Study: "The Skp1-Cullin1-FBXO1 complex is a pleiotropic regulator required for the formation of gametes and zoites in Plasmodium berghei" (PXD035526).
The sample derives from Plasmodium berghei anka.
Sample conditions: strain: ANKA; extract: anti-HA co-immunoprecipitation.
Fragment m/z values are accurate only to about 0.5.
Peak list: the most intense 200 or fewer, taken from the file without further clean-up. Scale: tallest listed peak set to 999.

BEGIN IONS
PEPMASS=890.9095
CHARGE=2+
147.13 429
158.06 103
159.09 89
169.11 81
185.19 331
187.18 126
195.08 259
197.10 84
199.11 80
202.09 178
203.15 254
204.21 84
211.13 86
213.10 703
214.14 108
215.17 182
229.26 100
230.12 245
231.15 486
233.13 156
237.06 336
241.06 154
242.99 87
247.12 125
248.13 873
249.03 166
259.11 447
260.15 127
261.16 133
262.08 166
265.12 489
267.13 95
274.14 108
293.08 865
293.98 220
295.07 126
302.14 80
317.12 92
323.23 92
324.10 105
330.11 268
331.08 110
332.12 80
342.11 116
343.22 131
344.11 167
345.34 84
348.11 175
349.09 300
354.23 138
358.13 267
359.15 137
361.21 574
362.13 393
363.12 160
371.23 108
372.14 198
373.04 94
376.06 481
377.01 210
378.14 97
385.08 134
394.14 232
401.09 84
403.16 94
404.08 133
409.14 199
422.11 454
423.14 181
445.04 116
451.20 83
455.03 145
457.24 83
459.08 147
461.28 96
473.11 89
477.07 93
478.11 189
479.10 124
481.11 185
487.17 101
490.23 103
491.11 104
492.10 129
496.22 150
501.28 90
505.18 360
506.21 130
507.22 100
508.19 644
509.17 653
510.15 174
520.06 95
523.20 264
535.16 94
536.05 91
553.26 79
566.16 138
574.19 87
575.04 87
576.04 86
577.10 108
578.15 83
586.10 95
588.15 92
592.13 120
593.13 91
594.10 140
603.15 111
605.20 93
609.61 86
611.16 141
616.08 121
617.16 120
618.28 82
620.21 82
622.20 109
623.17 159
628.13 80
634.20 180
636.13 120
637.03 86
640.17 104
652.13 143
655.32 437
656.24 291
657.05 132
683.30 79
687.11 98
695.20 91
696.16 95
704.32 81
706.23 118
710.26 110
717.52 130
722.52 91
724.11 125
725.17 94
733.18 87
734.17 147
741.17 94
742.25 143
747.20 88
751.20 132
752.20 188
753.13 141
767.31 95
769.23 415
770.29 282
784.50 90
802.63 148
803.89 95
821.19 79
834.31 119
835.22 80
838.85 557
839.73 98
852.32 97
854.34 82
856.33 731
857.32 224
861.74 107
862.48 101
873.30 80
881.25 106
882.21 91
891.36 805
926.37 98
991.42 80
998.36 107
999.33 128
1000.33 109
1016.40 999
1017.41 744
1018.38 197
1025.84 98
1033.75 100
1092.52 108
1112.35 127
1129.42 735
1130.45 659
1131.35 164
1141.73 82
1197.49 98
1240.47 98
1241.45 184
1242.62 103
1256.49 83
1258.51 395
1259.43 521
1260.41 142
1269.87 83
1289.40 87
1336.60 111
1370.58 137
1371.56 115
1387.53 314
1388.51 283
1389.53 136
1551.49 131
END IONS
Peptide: ETYEELC(cam)SNFFLTK
Certainty: 0.99
Modifications: carbamidomethylation on C7; Molecular formula: C80H117N17O27S; Monoisotopic mass: 1779.8026 Da; Intensity explained: 34%; Backbone bonds with an ion: 12 of 13; Order taken from the database: E1-T2
Peak assignments:
mz,ion
147.13,y1
213.10,b2-H2O
230.12,y2-H2O
231.15,b2
248.13,y2
344.11,y3-NH3
361.21,y3
376.06,b3-H2O
394.14,b3
490.23,y4-H2O
505.18,b4-H2O
506.21,b4-H2O 13C
508.19,y4
509.17,y8 2+
523.20,b4
634.20,b5-H2O
652.13,b5
655.32,y5
747.20,b6-H2O
769.23,y6
856.33,y7
857.32,y7 13C
1016.40,y8
1017.41,y8 13C
1129.42,y9
1130.45,y9 13C
1258.51,y10
1370.58,y11-NH3
1371.56,y11-NH3 13C
1387.53,y11
1388.51,y11 13C